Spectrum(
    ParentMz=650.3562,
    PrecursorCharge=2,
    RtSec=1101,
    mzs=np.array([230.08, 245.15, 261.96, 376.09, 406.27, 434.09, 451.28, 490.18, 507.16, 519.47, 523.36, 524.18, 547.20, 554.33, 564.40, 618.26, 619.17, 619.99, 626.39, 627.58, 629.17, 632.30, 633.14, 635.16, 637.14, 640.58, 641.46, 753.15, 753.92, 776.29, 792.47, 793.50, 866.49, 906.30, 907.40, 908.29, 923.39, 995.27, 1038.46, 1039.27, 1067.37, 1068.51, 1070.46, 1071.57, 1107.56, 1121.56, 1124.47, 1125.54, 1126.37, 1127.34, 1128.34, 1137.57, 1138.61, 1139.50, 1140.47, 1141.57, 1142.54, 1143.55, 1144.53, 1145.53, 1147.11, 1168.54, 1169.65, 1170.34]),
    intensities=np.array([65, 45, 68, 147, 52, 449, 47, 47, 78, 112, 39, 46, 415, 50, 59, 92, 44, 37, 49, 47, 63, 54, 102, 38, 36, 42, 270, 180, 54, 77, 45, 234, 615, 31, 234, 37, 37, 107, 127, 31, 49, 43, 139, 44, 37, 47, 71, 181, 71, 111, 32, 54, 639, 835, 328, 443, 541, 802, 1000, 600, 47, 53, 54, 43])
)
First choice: (+304.21)-EIVFNMSR, high, 98%
Theoretical neutral mass: 1298.6960 Da | Precursor mass error: +1.4 ppm | Matched intensity: 32% | Bonds covered: 6 of 7 | Measured neutral mass: 1298.698 Da | Order taken from the database: V3-F4
Ion assignments: 261.96 = y2 +SR, 507.16 = y4 +NM, 753.15 = y6 +VF, 866.49 = y7 +I, 434.09 = b1 +(+304.21)-E, 547.20 = b2 +I, 793.50 = b4 +VF, 907.40 = b5 +N, 1038.46 = b6 +M, 1125.54 = b7 +S, 376.09 = y3-NH3, 490.18 = y4-NH3, 637.14 = y5-NH3, 1107.56 = b7-H2O, 406.27 = a1, 618.26 = a3, 641.46 = parent-H2O++, 908.29 = b5 13C, 1039.27 = b6 13C, 1126.37 = b7 13C

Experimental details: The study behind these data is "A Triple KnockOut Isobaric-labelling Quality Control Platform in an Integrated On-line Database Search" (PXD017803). Organism: Saccharomyces cerevisiae. Enzymatic digestion was performed using trypsin. Note that fragmentation was by CID. The fragment scans are low resolution (about ±0.5 m/z).